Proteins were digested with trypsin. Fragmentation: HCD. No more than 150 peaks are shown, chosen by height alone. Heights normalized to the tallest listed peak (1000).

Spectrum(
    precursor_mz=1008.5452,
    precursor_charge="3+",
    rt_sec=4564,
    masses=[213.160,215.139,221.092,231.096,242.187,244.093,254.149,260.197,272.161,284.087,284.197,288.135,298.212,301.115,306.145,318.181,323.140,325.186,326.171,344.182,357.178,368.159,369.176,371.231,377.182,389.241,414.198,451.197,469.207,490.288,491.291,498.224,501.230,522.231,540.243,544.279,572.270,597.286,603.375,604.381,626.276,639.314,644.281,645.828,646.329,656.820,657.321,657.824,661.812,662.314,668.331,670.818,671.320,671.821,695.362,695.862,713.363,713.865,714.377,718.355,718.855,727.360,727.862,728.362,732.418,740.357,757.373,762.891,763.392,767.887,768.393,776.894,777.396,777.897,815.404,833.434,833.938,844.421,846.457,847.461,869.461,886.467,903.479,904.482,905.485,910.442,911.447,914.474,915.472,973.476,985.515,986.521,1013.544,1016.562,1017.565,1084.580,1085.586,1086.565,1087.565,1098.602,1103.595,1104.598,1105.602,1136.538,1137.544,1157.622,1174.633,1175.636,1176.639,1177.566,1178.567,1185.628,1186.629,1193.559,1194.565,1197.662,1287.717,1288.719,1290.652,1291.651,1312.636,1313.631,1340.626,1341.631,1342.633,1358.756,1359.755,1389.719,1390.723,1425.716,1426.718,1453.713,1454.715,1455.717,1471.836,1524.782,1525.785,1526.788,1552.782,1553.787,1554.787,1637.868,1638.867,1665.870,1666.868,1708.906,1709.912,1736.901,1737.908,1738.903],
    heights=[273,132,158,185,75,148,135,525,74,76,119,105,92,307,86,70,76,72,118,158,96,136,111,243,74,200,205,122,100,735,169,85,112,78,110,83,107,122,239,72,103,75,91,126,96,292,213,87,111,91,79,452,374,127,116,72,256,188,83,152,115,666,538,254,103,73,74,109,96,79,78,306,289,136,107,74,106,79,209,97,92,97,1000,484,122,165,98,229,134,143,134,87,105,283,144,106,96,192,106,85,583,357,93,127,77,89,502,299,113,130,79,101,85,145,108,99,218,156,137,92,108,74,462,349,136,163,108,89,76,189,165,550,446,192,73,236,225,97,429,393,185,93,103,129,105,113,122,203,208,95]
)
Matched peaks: y8 903.48 | y4 490.29 | b13++ 727.36 | y10 1103.60 | b13 1453.71 | b13++ M+1 727.86 | y2 260.20 | y11 1174.63 | y8 M+1 904.48 | b12 1340.63 | b12++ 670.82 | b13 M+1 1454.72 | b14 1552.78 | b14 M+1 1553.79 | b12++ M+1 671.32 | y10 M+1 1104.60 | b12 M+1 1341.63 | int(GNE) 301.12 | b14++ 776.89 | y11 M+1 1175.64 | b14++ M+1 777.40 | y9 1016.56 | int(LV) 213.16 | b13++ M+2 728.36 | y3-H2O 371.23 | y5 603.38 | a14 1524.78 | a14 M+1 1525.79 | y12 1287.72 | y7 846.46 | b16 M+1 1737.91 | int(LGNE) 414.20 | b16 1736.90 | y3 389.24 | b13 M+2 1455.72 | y10-NH3 1086.57 | a13 1425.72 | int(TE) 231.10 | b14 M+2 1554.79 | y4 M+1 491.29 | a13 M+1 1426.72 | b8 910.44 | y13 1358.76 | b2 221.09 | int(EIT) 344.18 | y12 M+1 1288.72 | b13-H2O++ 718.36 | int(NE) 244.09 | b11 1193.56 | y9 M+1 1017.57 | b14++ M+2 777.90 | b3 368.16 | b12 M+2 1342.63 | int(TAV-H2O) 254.15 | int(IT) 215.14 | b15 1665.87 | b10 1136.54 | b12++ M+2 671.82 | b4-H2O 451.20 | b11++ 597.29 | a16 M+1 1709.91 | y8 M+2 905.49 | int(VLA) 284.20 | int(EIT-H2O) 326.17 | b13-H2O++ M+1 718.86 | a16 1708.91 | y11 M+2 1176.64 | b12-H2O++ 661.81 | b5 540.24 | b11 M+1 1194.57 | y13 M+1 1359.76 | a12 1312.64 | b15++ M+1 833.94 | y10-NH3 M+1 1087.57 | int(GFT-H2O) 288.14 | b15 M+1 1666.87 | a15 M+1 1638.87 | y6 732.42 | b4 469.21 | b8 M+1 911.45 | a14 M+2 1526.79 | y7 M+1 847.46 | int(NEI) 357.18 | b16 M+2 1738.90 | a15 1637.87 | y10 M+2 1105.60 | int(LAI) 298.21 | b12-H2O++ M+1 662.31 | int(GFT) 306.15 | int(PEGFL) 544.28 | b14-H2O++ 767.89 | b14-H2O++ M+1 768.39 | b5-H2O 522.23 | b10 M+1 1137.54 | y2-H2O 242.19 | b6 639.31 | b15++ 833.43 | int(TAV) 272.16 | a12 M+1 1313.63 | int(GFTA) 377.18 | y14 1471.84 | y5 M+1 604.38 | int(GFL) 318.18
Call: YGFTAVDRPEGFLVLAIASLGNEITELK (near certain, 99%)
Mods: none; Molecular formula: C139H219N33O42; Monoisotopic mass: 3022.6015 Da; Intensity explained: 80%; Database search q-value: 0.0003; Neutral mass: 3022.614 Da; Order not shown by the fragments: Y1-G2, D7-R8, P9-E10, L27-K28